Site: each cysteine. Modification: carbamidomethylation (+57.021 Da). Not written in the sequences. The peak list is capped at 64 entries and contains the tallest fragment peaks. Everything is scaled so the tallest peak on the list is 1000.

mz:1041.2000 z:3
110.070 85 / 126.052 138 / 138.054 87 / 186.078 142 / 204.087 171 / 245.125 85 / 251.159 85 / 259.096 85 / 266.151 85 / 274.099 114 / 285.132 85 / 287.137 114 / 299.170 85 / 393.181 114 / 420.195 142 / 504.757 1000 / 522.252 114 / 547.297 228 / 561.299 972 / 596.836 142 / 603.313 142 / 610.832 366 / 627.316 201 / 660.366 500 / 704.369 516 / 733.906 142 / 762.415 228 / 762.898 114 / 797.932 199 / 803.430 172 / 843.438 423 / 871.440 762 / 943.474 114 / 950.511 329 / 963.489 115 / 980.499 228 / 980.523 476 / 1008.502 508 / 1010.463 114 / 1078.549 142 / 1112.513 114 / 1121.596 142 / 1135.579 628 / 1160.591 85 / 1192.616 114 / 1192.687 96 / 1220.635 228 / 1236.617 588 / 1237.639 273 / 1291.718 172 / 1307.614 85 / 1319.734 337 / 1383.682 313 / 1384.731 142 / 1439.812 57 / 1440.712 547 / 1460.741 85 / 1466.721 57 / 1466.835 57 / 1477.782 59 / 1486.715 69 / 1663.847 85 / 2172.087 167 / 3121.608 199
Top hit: (ac)-ATQQRPFHLVVFGASGFTGQFVTEEVAR
Est. probability: 99%
Formula: C142H213N39O41
Calculated monoisotopic mass: 3120.5781 Da
Explained intensity: 68%
Bond coverage: 18 of 27
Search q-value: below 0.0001
Measured neutral mass: 3120.578 Da
Order not fixed by the main ion series: A1-R5, P6-F7, E24-R28
Peaks accounted for: imm. H at 110.070, internal EE at 259.096, internal TGQ at 287.137, internal SGFT at 393.181, b8^2 at 504.757, b9^2 at 561.299, y5 at 603.313, b10^2 at 610.832, b5 at 627.316, b11^2 at 660.366, y6 at 704.369, b12^2 at 733.906, b13^2 at 762.415, b14^2 at 797.932, y7 at 803.430, b7 at 871.440, b17^2 at 943.474, y8 at 950.511, b8 at 1008.502, y9 at 1078.549, b9 at 1121.596, y10 at 1135.579, b10 at 1220.635, y11 at 1236.617, b11 at 1319.734, y12 at 1383.682, y13 at 1440.712, b15-H2O at 1663.847, b20 at 2172.087, parent at 3121.608

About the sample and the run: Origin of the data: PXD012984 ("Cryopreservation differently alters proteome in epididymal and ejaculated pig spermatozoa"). Sample from Sus scrofa domesticus. Sample details: material: spermatozoa. Cleavage enzyme: trypsin. The peptides were measured on TripleTOF 5600.